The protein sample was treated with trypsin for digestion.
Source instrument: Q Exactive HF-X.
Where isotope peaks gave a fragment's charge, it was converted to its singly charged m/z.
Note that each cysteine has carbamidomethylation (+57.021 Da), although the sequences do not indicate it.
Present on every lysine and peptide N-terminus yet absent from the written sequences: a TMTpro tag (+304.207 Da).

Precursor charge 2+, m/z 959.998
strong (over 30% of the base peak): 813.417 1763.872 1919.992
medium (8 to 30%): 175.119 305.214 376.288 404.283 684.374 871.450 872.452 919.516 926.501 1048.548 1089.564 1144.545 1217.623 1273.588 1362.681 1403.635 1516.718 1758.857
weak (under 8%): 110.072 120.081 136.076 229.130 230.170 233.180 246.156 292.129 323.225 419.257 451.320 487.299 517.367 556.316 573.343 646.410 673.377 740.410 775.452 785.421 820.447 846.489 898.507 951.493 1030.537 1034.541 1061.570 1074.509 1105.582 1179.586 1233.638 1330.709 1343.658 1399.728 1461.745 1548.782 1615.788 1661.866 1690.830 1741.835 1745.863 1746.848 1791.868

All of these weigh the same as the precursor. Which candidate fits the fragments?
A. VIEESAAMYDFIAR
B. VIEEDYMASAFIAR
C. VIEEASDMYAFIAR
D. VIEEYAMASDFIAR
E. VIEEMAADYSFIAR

C, peptide VIEEASDMYAFIAR.

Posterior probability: 99%
Fragment annotation:
  404.283 b1
  175.119 y1
  871.450 y7
  1048.548 b7
  1144.545 y10
  376.288 a1
  1273.588 y11
  305.214 cleaved tag
  517.367 b2
  1179.586 b8
  136.076 imm Y
  846.489 b5
  646.410 b3
  775.452 b4
  120.081 imm F
  246.156 y2
  951.493 prec-NH3^2
  229.130 y2-NH3
  740.410 y6
  1030.537 b7-H2O